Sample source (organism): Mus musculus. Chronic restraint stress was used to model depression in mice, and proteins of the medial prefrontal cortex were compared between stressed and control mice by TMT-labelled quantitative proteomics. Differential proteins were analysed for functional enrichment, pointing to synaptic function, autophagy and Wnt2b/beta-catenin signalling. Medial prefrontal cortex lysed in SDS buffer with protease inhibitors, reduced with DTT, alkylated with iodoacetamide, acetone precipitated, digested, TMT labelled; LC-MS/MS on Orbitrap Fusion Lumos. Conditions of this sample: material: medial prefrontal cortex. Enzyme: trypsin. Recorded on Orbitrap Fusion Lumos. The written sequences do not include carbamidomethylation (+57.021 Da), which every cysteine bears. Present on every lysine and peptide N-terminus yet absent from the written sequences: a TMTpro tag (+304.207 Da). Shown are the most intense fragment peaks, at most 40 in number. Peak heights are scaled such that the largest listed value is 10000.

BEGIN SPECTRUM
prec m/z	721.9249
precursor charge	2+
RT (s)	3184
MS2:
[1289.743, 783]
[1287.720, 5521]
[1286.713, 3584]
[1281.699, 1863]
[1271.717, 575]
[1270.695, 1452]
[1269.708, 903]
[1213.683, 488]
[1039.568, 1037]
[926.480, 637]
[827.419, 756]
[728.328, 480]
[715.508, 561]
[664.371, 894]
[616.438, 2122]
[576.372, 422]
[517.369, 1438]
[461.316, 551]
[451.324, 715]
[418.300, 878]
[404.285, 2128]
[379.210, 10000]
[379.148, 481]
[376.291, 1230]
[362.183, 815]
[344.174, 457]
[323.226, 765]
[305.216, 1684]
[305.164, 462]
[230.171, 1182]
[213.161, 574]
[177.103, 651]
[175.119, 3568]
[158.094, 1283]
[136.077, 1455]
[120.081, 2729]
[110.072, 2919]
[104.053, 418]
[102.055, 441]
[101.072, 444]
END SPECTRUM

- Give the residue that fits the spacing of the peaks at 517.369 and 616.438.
  The separation is 99.069, consistent with valine (V) at residue mass 99.068.

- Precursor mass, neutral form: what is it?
  The calculation (m/z − 1.00728) × 2 returns 1441.835 Da.

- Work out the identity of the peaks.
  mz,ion
175.119,y1 +R
379.210,y3 +GF
827.419,y7
926.480,y8 +V
1039.568,y9 +L
404.285,b1 +V
517.369,b2 +L
616.438,b3 +V
715.508,b4 +V
158.094,y1-NH3
305.164,y2-NH3
362.183,y3-NH3
376.291,a1
213.161,int. LV
120.081,imm(F)
305.216,intact tag

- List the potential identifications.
  VLVVSFDGFR
Est. probability: 0.99
Alternative assignments: none found

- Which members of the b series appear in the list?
  b1, b2, b3 and b4.